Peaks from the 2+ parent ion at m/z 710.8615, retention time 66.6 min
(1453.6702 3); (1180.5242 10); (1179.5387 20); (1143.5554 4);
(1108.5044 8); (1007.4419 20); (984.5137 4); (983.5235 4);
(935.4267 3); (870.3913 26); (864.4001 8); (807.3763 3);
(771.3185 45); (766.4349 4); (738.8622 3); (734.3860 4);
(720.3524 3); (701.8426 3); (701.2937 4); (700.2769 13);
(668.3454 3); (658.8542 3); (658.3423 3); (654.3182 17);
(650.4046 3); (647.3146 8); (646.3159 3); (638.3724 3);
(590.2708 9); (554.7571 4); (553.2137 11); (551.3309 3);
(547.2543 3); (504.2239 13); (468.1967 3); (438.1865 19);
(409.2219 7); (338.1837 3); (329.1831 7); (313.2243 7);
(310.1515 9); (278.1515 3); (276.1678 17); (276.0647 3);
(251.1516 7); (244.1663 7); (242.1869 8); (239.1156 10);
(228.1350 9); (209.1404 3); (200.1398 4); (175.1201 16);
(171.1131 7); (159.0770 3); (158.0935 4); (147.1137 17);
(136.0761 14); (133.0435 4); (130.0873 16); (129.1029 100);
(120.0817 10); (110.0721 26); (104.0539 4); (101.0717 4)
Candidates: {"IKATHVAFDC(cam)MK": "99%"}
Modified residues: carbamidomethylation on C10
Theoretical neutral mass: 1419.7003 Da
Matched intensity: 73%
Source protein: 1-acyl-sn-glycerol-3-phosphate acyltransferase epsilon (AGPAT5, Q9NUQ2)
Protein's organism: Homo sapiens
Stretches of unproven order: none
Identified fragments:
147.1137 → y1 +K
278.1515 → y2 +M
438.1865 → y3 +C(cam)
553.2137 → y4 +D
700.2769 → y5 +F
771.3185 → y6 +A
870.3913 → y7 +V
1007.4419 → y8 +H
504.2239 → y8(2+)
1108.5044 → y9 +T
554.7571 → y9(2+)
1179.5387 → y10 +A
590.2708 → y10(2+)
654.3182 → y11(2+) +K
242.1869 → b2 +IK
313.2243 → b3 +A
551.3309 → b5 +TH
650.4046 → b6 +V
983.5235 → b9 +AFD
1143.5554 → b10 +C(cam)
129.1029 → y1-H2O
130.0873 → y1-NH3
701.8426 → precursor-H2O(2+)
171.1131 → VA internal
200.1398 → KA internal
239.1156 → TH internal
276.0647 → DC(cam) internal
310.1515 → ATH internal
338.1837 → THV internal
409.2219 → ATHV internal
104.0539 → Imm-M
110.0721 → Imm-H
120.0817 → Imm-F
133.0435 → Imm-C(cam)

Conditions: The sample is from Homo sapiens. Recorded for this sample: material: cell line; strain: IOSE397. Digestion protease: trypsin. The spectra were recorded with HCD fragmentation.